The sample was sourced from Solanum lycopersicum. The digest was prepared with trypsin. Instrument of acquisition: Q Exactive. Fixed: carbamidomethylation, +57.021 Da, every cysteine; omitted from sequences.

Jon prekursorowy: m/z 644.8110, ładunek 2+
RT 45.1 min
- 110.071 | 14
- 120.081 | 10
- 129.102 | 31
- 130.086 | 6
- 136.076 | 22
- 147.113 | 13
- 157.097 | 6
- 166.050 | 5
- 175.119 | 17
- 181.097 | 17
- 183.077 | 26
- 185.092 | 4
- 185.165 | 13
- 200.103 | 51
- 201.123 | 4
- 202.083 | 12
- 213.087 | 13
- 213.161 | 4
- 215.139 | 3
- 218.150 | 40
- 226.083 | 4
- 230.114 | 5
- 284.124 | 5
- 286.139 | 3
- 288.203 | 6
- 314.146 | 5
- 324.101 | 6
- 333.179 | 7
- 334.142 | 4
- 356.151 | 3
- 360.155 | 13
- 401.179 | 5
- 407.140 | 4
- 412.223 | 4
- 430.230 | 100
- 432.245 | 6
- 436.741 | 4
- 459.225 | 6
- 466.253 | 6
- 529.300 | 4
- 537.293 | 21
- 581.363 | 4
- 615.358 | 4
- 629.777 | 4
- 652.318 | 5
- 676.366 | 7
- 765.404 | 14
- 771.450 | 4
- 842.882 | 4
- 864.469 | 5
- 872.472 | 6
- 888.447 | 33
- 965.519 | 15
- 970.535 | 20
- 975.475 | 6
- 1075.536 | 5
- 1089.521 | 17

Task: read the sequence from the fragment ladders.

Converting the precursor at m/z 644.8110 (2+) to neutral mass gives 1287.607 Da.

y series, C-terminal residue first, counted from water plus a proton (19.018):
y1 147.113: +128.095 = K
y2 218.150: +71.037 = A
y3 333.179: +115.029 = D
y4 430.230: +97.051 = P
y5 529.300: +99.070 = V
y6 676.366: +147.066 = F
y8 888.447: +212.081 = a gap that may be D + P (this step gives no order)
y9 975.475: +87.028 = S
y10 1089.521: +114.046 = N
What remains between the final y ion and the whole peptide (MH+)? 199.09 = a gap that may be A + Q (this step gives no order)

Take a proton (1.007) as the start and read the b series from the N-terminus:
b2 200.103: +199.096 = a gap that may be A + Q (this step gives no order)
b3 314.146: +114.043 = N
b4 401.179: +87.033 = S

Combined: <199.096>NS<212.081>FVPDAK. These steps give only the mass of each gap.

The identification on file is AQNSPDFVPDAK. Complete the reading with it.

199.096: AQ, 199.096 by calculation
212.081: PD, 212.080 by calculation
The whole peptide comes to 1287.610 Da, against 1287.607 measured.

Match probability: 99%
Ion assignments: 120.081 -> imm(F), 129.102 -> y1-H2O, 130.086 -> y1-NH3, 147.113 -> y1, 157.097 -> int SP-CO, 183.077 -> b2-NH3, 185.092 -> int SP, 200.103 -> b2, 201.123 -> y2-NH3, 202.083 -> int NS, 213.087 -> int PD, 218.150 -> y2, 284.124 -> int PDA, 314.146 -> b3, 333.179 -> y3, 360.155 -> int PDF, 401.179 -> b4, 412.223 -> y4-H2O, 430.230 -> y4, 459.225 -> int PDFV, 529.300 -> y5, 676.366 -> y6, 888.447 -> y8, 975.475 -> y9, 1089.521 -> y10